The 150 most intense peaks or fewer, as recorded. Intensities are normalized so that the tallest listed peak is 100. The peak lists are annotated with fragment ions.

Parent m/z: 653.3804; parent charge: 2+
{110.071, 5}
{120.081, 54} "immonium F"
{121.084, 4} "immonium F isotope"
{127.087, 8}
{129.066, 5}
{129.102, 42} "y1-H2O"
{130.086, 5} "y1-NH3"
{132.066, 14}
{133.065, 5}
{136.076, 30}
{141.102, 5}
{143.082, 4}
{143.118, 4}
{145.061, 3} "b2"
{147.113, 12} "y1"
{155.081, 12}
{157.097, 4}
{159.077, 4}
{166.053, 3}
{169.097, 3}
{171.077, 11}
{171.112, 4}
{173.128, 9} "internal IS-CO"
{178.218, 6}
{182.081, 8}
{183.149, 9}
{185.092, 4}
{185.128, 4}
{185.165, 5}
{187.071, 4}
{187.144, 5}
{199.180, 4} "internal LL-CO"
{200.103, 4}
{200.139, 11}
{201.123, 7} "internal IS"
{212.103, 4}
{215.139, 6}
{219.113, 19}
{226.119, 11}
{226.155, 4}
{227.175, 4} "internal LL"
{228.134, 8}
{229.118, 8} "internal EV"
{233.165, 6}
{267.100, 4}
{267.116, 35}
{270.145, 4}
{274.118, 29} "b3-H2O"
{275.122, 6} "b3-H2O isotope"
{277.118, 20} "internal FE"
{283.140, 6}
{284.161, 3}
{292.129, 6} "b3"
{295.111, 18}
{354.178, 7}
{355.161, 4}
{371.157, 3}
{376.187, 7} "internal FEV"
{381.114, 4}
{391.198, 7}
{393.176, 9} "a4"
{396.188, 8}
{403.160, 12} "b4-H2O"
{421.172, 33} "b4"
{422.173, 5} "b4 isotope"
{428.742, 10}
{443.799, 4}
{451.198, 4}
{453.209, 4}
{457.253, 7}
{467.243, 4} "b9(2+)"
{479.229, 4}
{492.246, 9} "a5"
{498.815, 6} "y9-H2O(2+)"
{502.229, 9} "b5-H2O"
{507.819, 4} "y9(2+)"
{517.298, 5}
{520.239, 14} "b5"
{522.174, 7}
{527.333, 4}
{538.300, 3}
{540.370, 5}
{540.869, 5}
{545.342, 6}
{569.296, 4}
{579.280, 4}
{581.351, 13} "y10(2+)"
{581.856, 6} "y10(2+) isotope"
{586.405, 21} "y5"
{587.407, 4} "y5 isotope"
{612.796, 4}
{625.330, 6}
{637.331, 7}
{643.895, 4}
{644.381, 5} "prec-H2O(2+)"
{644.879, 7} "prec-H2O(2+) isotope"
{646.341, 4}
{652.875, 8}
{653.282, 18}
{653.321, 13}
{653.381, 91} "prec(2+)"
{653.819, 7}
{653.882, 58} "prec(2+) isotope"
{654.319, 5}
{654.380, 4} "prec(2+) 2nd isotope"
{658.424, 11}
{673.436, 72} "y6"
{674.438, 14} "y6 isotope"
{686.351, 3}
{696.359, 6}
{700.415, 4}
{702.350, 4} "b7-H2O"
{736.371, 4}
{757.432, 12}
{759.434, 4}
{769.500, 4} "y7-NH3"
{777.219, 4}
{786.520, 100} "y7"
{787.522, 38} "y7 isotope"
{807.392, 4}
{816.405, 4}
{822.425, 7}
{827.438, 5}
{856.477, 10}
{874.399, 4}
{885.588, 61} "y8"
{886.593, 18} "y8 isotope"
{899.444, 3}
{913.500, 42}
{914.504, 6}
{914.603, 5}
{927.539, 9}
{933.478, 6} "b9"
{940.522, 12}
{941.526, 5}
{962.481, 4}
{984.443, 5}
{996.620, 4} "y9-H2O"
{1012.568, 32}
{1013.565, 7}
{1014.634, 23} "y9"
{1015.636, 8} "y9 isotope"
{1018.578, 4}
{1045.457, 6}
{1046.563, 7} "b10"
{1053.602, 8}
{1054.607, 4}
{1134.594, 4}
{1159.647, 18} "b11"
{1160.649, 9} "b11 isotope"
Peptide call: GSFEVISGRLLK
Match confidence: 99%
PTMs: none; Chemical formula: C59H100N16O17; Share of listed intensity explained: 56%; Bond coverage: 9 of 11; Protein match: Probable gluconokinase (IDNK, Q5T6J7); Protein's organism: Homo sapiens; Order not fixed by the main ion series: G1-S2, G8-R9

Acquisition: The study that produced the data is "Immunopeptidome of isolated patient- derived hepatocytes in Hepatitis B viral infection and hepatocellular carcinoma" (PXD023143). Organism: Homo sapiens. The sample: extract: HLA-I bound peptides (immunoprecipitation). The peptides under study were measured in the absence of a protease digestion step. Fragmentation: HCD; instrument: Orbitrap Fusion Lumos.